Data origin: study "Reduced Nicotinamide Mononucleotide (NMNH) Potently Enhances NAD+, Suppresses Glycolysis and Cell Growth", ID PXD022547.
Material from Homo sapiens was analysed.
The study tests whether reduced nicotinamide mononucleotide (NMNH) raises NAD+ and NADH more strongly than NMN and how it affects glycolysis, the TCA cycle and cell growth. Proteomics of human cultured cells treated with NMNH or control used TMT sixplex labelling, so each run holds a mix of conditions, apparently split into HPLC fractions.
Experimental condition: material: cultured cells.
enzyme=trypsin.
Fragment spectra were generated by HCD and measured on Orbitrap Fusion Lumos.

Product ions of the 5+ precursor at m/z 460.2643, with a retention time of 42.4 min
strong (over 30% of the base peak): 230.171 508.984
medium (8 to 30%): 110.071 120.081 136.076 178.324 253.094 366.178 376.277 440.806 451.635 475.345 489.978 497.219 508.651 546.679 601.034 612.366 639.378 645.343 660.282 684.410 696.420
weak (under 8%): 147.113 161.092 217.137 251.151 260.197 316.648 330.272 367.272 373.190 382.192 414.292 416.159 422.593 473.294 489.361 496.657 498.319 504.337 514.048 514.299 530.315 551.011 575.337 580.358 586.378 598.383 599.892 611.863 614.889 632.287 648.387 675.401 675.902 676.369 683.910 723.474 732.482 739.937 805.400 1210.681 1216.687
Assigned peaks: 508.984 y7³⁺, 230.171 cleaved tag, 376.277 y1, 136.076 imm Y, 440.806 y3²⁺, 497.219 b4, 253.094 HD internal, 451.635 y5³⁺, 110.071 imm H, 639.378 y10³⁺, 660.282 b5, 546.679 y8³⁺, 645.343 GDK(tmt)D internal, 489.978 y6³⁺, 601.034 y9³⁺, 120.081 imm F, 366.178 LHD internal, 251.151 LH internal, 632.287 a5, 498.319 y4²⁺, 367.272 y2²⁺, 530.315 GDK(tmt) internal, 473.294 DK(tmt) internal, 217.137 a2, 382.192 b3, 416.159 HDY internal
Candidate: MLHDYIGDK(tmt)DFK(tmt)K(tmt)
Estimated confidence: high, 99%
Modified residues: a TMT 6/10/11-plex tag on K9, a TMT 6/10/11-plex tag on K12 and a TMT 6/10/11-plex tag on K13; Formula: C97[13C]12H172N21[15N]3O27S; Theoretical neutral mass: 2296.2858 Da; Mass error: -0.3 ppm; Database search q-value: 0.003; Neutral mass: 2296.285 Da; Order not shown by the fragments: M1-H3